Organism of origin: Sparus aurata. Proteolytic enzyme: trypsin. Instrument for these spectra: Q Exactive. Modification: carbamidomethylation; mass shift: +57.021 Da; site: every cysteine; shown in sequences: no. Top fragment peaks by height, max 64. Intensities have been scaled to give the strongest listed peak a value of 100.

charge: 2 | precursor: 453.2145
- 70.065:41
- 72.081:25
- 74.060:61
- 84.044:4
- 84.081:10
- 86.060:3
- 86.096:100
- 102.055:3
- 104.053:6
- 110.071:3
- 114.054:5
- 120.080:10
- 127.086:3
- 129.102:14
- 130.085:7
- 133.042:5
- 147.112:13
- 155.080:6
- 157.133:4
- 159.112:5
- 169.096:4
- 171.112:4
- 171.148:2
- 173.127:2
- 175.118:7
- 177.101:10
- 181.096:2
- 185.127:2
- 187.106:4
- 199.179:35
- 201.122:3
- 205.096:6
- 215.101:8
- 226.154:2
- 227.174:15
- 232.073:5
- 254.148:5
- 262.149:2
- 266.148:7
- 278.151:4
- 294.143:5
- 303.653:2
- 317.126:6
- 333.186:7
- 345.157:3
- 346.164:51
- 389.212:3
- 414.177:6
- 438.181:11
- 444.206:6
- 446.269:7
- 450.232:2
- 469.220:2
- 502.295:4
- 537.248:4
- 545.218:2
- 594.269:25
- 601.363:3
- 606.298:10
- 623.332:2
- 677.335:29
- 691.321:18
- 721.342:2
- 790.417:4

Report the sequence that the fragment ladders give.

The precursor ion at m/z 453.2145 carries charge 2+, so its neutral mass is 904.414 Da.

The y ions, taken from the C-terminus, build up from water plus a proton (19.018):
y1 147.112: +128.094 = K
y2 278.151: +131.039 = M
y3 438.181: +160.030 = C(+57.02)
y4 537.248: +99.067 = V
y5 594.269: +57.021 = G
y6 691.321: +97.052 = P
From the end of the y ladder to the whole peptide (MH+): 214.10 = perhaps D + V (order unknown)

From a start of one proton (1.007), the b ions read from the N-terminal end:
b1 114.054: +113.047 = A with the terminal +42.01
b2 215.101: +101.047 = T

The match is the peptide (+42.01)-ATPGVCMK. Its calculated mass is 904.415 Da.

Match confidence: 99%
Peak annotations:
imm. T: 74.060
y6²⁺: 346.164
imm. P: 70.065
y5: 594.269
imm. V: 72.081
y6: 691.321
y1-H2O: 129.102
y1: 147.112
y3: 438.181
imm. K-NH3: 84.081
b2: 215.101
y1-NH3: 130.085
int(PGVC): 414.177
imm. M: 104.053
int(GVC): 317.126
precursor-H2O²⁺: 444.206
imm. C(cam): 133.042
int(PGV): 254.148
b3-H2O: 294.143
b1: 114.054
y4: 537.248
y2: 278.151
a2: 187.106
a1: 86.060
b5-H2O: 450.232
int(PGVCM): 545.218